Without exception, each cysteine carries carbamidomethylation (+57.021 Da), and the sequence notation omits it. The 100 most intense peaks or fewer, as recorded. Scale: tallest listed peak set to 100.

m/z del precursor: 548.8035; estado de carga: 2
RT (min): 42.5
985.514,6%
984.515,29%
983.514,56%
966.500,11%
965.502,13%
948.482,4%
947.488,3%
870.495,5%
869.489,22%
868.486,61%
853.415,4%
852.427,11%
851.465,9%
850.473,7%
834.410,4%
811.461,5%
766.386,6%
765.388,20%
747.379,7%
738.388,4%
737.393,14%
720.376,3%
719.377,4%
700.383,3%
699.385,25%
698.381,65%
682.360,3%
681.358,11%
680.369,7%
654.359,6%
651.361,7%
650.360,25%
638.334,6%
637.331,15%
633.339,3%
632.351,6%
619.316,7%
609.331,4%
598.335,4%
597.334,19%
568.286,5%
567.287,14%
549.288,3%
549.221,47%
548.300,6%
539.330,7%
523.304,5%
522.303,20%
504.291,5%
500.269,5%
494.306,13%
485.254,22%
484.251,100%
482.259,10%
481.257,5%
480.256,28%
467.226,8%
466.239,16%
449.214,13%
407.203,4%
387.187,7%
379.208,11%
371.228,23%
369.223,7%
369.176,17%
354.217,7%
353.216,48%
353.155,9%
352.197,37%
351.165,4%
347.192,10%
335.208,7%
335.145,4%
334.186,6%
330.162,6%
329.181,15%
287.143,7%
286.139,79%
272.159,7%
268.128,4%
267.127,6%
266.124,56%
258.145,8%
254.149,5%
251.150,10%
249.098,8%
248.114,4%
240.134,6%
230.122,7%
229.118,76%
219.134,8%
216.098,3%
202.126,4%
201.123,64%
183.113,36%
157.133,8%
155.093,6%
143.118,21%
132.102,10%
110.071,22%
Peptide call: IDGITIHQSL (secure)
Modified residues: none | Chemical formula: C48H81N13O16 | Calculated monoisotopic mass: 1095.5924 Da | Precursor error: +0.0 ppm | Matched intensity: 68% | Protein: Maleylacetoacetate isomerase (GSTZ1, O43708) | Position in protein: 64-73
Ions assigned:
mz,ion
132.102,y(1)
219.134,y(2)
347.192,y(3)
484.251,y(4)
597.334,y(5)
698.381,y(6)
811.461,y(7)
868.486,y(8)
983.514,y(9)
229.118,b(2)
286.139,b(3)
500.269,b(5)
965.502,b(9)
329.181,y(3)-H2O
330.162,y(3)-NH3
466.239,y(4)-H2O
467.226,y(4)-NH3
680.369,y(6)-H2O
681.358,y(6)-NH3
850.473,y(8)-H2O
851.465,y(8)-NH3
482.259,b(5)-H2O
947.488,b(9)-H2O
948.482,b(9)-NH3
201.123,a(2)
258.145,a(3)
216.098,internal QS
251.150,internal IH
254.149,internal GIT-H2O
266.124,internal HQ
272.159,internal GIT
334.186,internal TIH-H2O
335.145,internal HQS-H2O
352.197,internal TIH
353.155,internal HQS
379.208,internal IHQ
387.187,internal DGIT
480.256,internal TIHQ
110.071,immonium H
202.126,a(2) M+1
230.122,b(2) M+1
267.127,internal HQ M+1
287.143,b(3) M+1
481.257,internal TIHQ M+1
485.254,y(4) M+1
598.335,y(5) M+1
682.360,y(6)-NH3 M+1
699.385,y(6) M+1
700.383,y(6) M+2
869.489,y(8) M+1
870.495,y(8) M+2
966.500,b(9) M+1
984.515,y(9) M+1
985.514,y(9) M+2

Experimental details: Organism: Homo sapiens. Ion dissociation was performed by HCD.